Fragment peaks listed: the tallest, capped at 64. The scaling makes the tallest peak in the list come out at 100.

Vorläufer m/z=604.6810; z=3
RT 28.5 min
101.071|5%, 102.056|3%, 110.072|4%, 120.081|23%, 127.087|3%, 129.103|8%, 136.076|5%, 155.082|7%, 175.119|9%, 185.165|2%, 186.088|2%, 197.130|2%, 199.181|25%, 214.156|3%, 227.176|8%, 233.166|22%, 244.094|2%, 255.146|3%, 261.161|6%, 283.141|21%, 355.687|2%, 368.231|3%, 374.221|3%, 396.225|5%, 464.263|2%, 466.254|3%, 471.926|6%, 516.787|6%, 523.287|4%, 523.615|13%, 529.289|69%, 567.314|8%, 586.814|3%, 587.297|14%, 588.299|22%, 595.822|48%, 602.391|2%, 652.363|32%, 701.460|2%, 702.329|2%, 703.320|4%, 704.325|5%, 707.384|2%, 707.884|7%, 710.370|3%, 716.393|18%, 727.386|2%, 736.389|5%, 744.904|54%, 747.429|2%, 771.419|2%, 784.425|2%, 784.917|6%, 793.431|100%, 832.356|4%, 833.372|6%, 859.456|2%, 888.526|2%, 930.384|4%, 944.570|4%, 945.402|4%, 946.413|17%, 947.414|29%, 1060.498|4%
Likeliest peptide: LLPGQLGTGVEATMIRR [secure]
Mass error: +6.9 ppm
Explained intensity: 65%
Source protein: Flagellar hook-associated protein 1 (flgK, A0A1M6K404)
Position in protein: 59-75
Observed mass: 1811.021 Da
Residues the ladder does not order: G9-E11, A12-R16
Peak annotations: immonium Q at 101.071, immonium E at 102.056, int PG-CO at 127.087, int PG at 155.082, y1 at 175.119, int GQ at 186.088, a2 at 199.181, b2 at 227.176, int PGQ at 283.141, y6++ at 374.221, int LPGQ at 396.225, y9++ at 516.787, y15+++ at 529.289, y10++ at 567.314, y11-H2O++ at 586.814, y11++ at 595.822, y12++ at 652.363, y13-H2O++ at 707.384, y13-NH3++ at 707.884, y13++ at 716.393, y14-NH3++ at 736.389, y14++ at 744.904, y6 at 747.429, y15-H2O++ at 784.425, y15-NH3++ at 784.917, y15++ at 793.431, y7-NH3 at 859.456

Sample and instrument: This sample is of Desulfofundulus sp. TPOSR origin. Sample conditions: strain: TPOSR (DSM 110707); genome: GCF_011393055.1; material: cells; treatment: lactate (20 mM) as electron donor; time: mid-exponential phase. Digestion: trypsin. Acquisition details: instrument Orbitrap Exploris 480, fragmentation HCD.